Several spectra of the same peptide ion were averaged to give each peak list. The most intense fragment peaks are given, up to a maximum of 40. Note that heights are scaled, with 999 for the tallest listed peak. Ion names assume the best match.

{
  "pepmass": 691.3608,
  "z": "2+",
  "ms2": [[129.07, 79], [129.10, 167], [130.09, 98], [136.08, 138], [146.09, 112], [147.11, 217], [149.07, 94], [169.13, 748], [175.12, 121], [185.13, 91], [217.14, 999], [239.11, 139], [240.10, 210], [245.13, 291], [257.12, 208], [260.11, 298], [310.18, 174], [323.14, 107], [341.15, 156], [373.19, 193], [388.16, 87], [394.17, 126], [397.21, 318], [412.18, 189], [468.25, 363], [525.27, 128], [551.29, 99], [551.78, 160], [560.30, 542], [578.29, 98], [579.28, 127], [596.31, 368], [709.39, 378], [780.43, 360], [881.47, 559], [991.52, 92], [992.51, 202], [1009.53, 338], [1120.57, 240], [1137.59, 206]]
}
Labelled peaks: y1 at 147.11 | y2 at 310.18 | y3 at 397.21 | y4 at 468.25 | y5 at 596.31 | y6 at 709.39 | y7 at 780.43 | y8 at 881.47 | y9 at 1009.53 | y10 at 1137.59 | b2 at 245.13 | b3 at 373.19 | y1-H2O at 129.10 | y1-NH3 at 130.09 | y5-H2O at 578.29 | y5-NH3 at 579.28 | y9-H2O at 991.52 | y9-NH3 at 992.51 | y10-NH3 at 1120.57 | y10-H2O^2 at 560.30 | a2 at 217.14 | AL internal at 185.13 | QQ internal at 257.12 | MQ internal at 260.11 | MQQ internal at 388.16 | immonium Y at 136.08
Best candidate: IMQQTALQASYK [99%]
Mods: none
Molecular formula: C60H100N16O19S
Explained intensity: 74%
Cleavages seen: 10 of 11
Protein: Flagellar hook-associated protein 3 (flgL, P29744)
Residues whose order the peaks leave open: I1-M2

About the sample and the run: This one is from Escherichia coli. The fragmentation method was HCD.